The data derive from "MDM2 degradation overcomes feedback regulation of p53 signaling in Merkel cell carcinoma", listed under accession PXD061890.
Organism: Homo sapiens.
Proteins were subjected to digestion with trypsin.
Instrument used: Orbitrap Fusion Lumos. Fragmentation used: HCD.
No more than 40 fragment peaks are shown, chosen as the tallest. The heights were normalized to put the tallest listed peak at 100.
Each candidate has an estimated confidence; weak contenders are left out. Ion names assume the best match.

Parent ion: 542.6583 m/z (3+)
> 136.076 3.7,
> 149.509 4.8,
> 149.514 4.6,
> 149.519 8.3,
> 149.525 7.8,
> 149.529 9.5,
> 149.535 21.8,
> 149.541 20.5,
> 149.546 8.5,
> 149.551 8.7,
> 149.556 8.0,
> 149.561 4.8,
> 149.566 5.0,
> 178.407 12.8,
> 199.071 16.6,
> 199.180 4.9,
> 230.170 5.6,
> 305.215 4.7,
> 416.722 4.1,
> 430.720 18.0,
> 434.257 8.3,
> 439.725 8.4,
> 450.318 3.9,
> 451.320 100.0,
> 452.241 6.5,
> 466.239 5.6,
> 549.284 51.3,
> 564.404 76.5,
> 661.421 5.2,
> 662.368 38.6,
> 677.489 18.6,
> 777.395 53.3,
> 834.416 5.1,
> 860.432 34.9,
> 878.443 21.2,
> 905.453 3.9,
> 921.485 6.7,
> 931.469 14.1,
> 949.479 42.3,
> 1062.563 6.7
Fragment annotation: 451.32 -> y1; 564.40 -> y2; 677.49 -> y3; 434.26 -> b1; 549.28 -> b2; 662.37 -> b3; 777.40 -> b4; 878.44 -> b5; 949.48 -> b6; 1062.56 -> b7; 860.43 -> b5-H2O; 931.47 -> b6-H2O; 921.49 -> a6; 305.22 -> intact tag
Call: (tmtpro)-EDIDTALLK(tmtpro)
Confidence: 99%
Alternative assignments: none found
Molecular formula: C60[13C]14H126N12[15N]4O23
Precursor error: -0.1 ppm
Intensity explained: 69%
Bonds covered: 8 of 8
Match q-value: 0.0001
Source protein: Transforming growth factor-beta receptor-associated protein 1 (TGFBRAP1, Q8WUH2)
Location: 446-454
Species: Homo sapiens
Order not shown by the fragments: none